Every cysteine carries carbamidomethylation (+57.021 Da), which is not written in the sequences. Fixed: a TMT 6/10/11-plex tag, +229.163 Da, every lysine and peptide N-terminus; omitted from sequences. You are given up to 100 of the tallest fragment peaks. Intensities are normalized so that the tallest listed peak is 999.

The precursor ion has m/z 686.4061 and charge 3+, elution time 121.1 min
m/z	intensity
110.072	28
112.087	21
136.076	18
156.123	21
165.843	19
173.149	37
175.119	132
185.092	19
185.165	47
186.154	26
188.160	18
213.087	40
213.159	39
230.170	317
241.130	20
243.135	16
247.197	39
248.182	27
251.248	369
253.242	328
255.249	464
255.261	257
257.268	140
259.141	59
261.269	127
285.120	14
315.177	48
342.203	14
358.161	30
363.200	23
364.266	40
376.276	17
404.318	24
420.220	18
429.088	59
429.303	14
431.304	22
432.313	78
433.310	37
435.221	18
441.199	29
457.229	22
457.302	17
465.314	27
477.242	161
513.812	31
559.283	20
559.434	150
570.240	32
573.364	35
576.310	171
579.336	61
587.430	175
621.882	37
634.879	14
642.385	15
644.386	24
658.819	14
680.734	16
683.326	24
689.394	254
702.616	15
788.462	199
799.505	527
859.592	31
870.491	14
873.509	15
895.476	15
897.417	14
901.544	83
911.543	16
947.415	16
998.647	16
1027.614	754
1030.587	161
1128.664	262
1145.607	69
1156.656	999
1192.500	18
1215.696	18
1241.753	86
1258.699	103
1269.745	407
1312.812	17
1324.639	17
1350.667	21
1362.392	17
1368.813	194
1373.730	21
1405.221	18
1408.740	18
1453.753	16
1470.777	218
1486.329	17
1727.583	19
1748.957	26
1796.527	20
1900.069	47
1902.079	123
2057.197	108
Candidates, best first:
1) KPDIDEIVLVGGSTR: near certain
Mods: only the fixed ones; Molecular formula: C85[13C]8H159N21[15N]2O28; Theoretical neutral mass: 2056.1934 Da; Bonds covered: 13 of 14; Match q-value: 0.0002; Protein: Endoplasmic reticulum chaperone BIP (A0A3Q2EDD4); Location: 351-365; Observed mass: 2056.196 Da; Stretches of unproven order: S13-T14
Peak labels: immonium R-NH3 112.087, y1+ 175.119, int(PD-CO) 185.092, int(IV-CO) 185.165, int(PD) 213.087, int(IV) 213.159, tag ion 230.170, int(EI) 243.135, y2-NH3+ 259.141, int(EIV) 342.203, int(IDE) 358.161, y3+ 363.200, y4+ 420.220, int(PDID) 441.199, int(DEIV) 457.229, y5+ 477.242, y6-NH3+ 559.283, a1+ 559.434, int(PDIDE) 570.240, y6+ 576.310, b1+ 587.430, precursor-NH3+++ 680.734, int(PDIDEI) 683.326, y7+ 689.394, y8+ 788.462, b3+ 799.505, y9+ 901.544, b5+ 1027.614, y10+ 1030.587, a6+ 1128.664, y11+ 1145.607, b6+ 1156.656, a7+ 1241.753, y12+ 1258.699, b7+ 1269.745, b8+ 1368.813, y13+ 1373.730, y14-NH3+ 1453.753, y14+ 1470.777, precursor+ 2057.197

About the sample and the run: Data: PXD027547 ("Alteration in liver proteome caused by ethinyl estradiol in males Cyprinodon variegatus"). The sample is from Cyprinodon variegatus. Sample details: run type: fraction series; material: liver; sex: male; TMT mix: 5 ethinyl estradiol 100 ng/L pools and 5 solvent control (DMSO) pools; time: 7 days exposure. The proteins were cleaved with trypsin. Tandem mass spectra were obtained on LTQ Orbitrap Elite.